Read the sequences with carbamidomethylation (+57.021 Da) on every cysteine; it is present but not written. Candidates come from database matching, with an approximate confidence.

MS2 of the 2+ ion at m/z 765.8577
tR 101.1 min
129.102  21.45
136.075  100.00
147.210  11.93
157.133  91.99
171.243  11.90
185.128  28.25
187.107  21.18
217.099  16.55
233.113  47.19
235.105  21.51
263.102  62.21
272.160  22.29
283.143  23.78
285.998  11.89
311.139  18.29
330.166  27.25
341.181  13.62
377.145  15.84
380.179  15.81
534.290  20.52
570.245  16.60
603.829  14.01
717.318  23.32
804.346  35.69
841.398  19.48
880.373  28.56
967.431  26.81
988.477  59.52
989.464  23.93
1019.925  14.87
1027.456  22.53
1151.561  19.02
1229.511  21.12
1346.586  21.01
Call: AISPDKDNFYFDV
Confidence in the match: very high, 99%
Calculated mass: 1529.7038 Da; Precursor mass error: -1.9 ppm; Matched intensity: 65%; From protein: NAD(P) transhydrogenase, mitochondrial (NNT, Q13423); Organism: Homo sapiens; Neutral mass: 1529.701 Da; Termini: one end was not made by the enzyme
Fragment ions:
* 136.08 = immonium Y
* 157.13 = a2
* 185.13 = b2
* 233.11 = y2
* 235.11 = internal FD-CO
* 263.10 = internal FD
* 272.16 = b3
* 283.14 = internal FY-CO
* 311.14 = internal FY
* 341.18 = internal PDK
* 377.15 = internal DNF
* 380.18 = y3
* 717.32 = internal PDKDNF
* 804.35 = y6
* 841.40 = b8
* 988.48 = b9
* 1346.59 = y11

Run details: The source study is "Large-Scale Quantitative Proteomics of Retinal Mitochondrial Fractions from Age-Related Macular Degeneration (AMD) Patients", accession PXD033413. Sample species: Homo sapiens. Sample details: material: retinal pigment epithelium, organelle-enriched fraction; clinical group: early AMD (Minnesota Grading System stage 2). Protease: trypsin. For these measurements the instrument was Orbitrap Fusion Lumos.